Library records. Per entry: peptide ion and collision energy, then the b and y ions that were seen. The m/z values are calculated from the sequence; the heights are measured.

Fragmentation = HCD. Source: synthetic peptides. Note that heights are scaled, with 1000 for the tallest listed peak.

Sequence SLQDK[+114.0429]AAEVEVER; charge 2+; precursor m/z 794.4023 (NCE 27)
[175.119, 120] "y1";
[201.123, 150] "b2";
[304.162, 140] "y2";
[329.182, 100] "b3";
[403.230, 150] "y3";
[444.209, 130] "b4";
[532.273, 350] "y4";
[572.801, 90] "y9++";
[630.315, 100] "y10++";
[631.341, 330] "y5";
[686.347, 340] "b5";
[694.344, 330] "y11++";
[750.886, 100] "y12++";
[757.384, 210] "b6";
[760.384, 410] "y6";
[828.421, 110] "b7";
[831.421, 800] "y7";
[902.458, 1000] "y8";
[957.464, 80] "b8";
[1056.532, 100] "b9";
[1144.596, 310] "y9";
[1185.575, 30] "b10";
[1259.623, 590] "y10";
[1284.643, 40] "b11";
[1387.681, 90] "y11";
[1413.686, 20] "b12"

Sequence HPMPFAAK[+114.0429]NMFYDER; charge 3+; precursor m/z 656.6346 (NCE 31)
[175.119, 130] "y1";
[235.119, 360] "b2";
[304.162, 800] "y2";
[366.159, 150] "b3";
[419.188, 180] "y3";
[430.684, 20] "y6++";
[463.212, 30] "b4";
[497.750, 70] "b8++";
[554.771, 50] "b9++";
[582.252, 470] "y4";
[608.774, 90] "y8++";
[610.281, 130] "b5";
[620.292, 30] "b10++";
[644.293, 50] "y9++";
[681.318, 200] "b6";
[729.320, 1000] "y5";
[752.355, 420] "b7";
[753.346, 120] "y11++";
[801.872, 270] "y12++";
[860.361, 620] "y6";
[867.392, 90] "y13++";
[915.919, 60] "y14++";
[974.404, 760] "y7";
[994.493, 120] "b8";
[1108.536, 40] "b9";
[1216.542, 70] "y8";
[1287.579, 50] "y9"

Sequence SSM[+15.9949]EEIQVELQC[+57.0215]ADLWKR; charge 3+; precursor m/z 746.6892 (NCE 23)
[175.071, 111] "b2";
[175.119, 74] "y1";
[322.107, 111] "b3";
[451.149, 111] "b4";
[580.192, 148] "b5";
[595.311, 111] "y9++";
[602.377, 37] "y4";
[659.832, 185] "y10++";
[693.276, 74] "b6";
[709.366, 296] "y11++";
[773.396, 666] "y12++";
[829.938, 814] "y13++";
[894.459, 740] "y14++";
[920.403, 37] "b8";
[948.472, 111] "y7";
[958.980, 1000] "y15++";
[1032.498, 407] "y16++";
[1076.531, 74] "y8";
[1318.657, 37] "y10"

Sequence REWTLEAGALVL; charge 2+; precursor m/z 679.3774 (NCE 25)
[132.102, 30] "y1";
[231.170, 260] "y2";
[344.254, 30] "y3";
[443.725, 30] "b7++";
[472.230, 300] "b3";
[507.754, 810] "b9++";
[543.350, 10] "y6";
[564.296, 560] "b10++";
[573.278, 10] "b4";
[613.830, 170] "b11++";
[686.362, 40] "b5";
[815.405, 80] "b6";
[886.442, 70] "b7";
[943.463, 140] "b8";
[1014.500, 980] "b9";
[1127.584, 1000] "b10";
[1226.653, 50] "b11"

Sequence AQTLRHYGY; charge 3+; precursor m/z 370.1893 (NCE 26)
[182.081, 240] "y1";
[200.103, 133] "b2";
[239.103, 160] "y2";
[354.201, 40] "b6++";
[402.166, 93] "y3";
[404.709, 67] "y6++";
[455.233, 1000] "y7++";
[464.243, 80] "b8++";
[519.262, 333] "y8++";
[539.225, 27] "y4";
[570.336, 27] "b5";
[695.326, 107] "y5";
[707.395, 53] "b6";
[808.410, 67] "y6"

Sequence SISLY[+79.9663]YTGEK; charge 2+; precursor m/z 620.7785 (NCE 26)
[147.113, 30] "y1";
[201.123, 340] "b2";
[288.155, 70] "b3";
[333.177, 30] "y3";
[434.225, 30] "y4";
[477.204, 50] "y7++";
[520.720, 500] "y8++";
[577.262, 20] "y9++";
[597.288, 80] "y5";
[644.269, 10] "b5";
[840.318, 310] "y6";
[953.402, 150] "y7";
[1040.434, 1000] "y8"

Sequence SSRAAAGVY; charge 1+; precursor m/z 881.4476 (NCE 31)
[175.071, 70] "b2";
[182.081, 110] "y1";
[281.150, 50] "y2";
[331.172, 1000] "b3";
[338.171, 70] "y3";
[402.210, 220] "b4";
[473.247, 240] "b5";
[544.284, 200] "b6";
[601.305, 340] "b7";
[700.374, 840] "b8";
[707.383, 170] "y7";
[794.416, 60] "y8"